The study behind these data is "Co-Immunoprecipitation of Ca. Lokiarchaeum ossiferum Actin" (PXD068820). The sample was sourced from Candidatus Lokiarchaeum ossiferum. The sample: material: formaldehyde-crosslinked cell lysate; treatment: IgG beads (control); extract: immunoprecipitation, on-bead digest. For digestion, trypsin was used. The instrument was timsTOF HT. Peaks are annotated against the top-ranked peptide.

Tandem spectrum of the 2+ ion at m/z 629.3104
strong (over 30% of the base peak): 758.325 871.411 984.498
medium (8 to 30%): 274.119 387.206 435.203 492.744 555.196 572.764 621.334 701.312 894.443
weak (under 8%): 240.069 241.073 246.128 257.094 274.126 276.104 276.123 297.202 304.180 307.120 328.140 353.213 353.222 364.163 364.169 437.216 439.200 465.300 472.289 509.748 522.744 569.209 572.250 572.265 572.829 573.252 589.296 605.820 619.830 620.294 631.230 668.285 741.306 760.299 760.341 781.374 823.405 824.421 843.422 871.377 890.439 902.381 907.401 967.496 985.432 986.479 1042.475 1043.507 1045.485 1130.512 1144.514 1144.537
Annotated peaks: 758.325: y7 | 871.411: y8 | 984.498: y9 | 572.764: y10^2 | 274.119: b2 | 387.206: b3 | 435.203: y4 | 701.312: y6 | 492.744: y9^2 | 894.443: b8 | 741.306: y7-NH3 | 572.265: y5 | 246.128: a2 | 823.405: b7 | 620.294: precursor-H2O^2 | 364.163: y3 | 1144.514: y10 | 437.216: IGEH internal
Top hit: LC[Carbamidomethyl]IIGEHAC[Carbamidomethyl]GK, probability 0.99
Elemental formula: C52H88N16O16S2
Mass error: +4.5 ppm
Share of listed intensity explained: 64%
Backbone bonds with an ion: 8 of 10
Precursor neutral mass: 1256.606 Da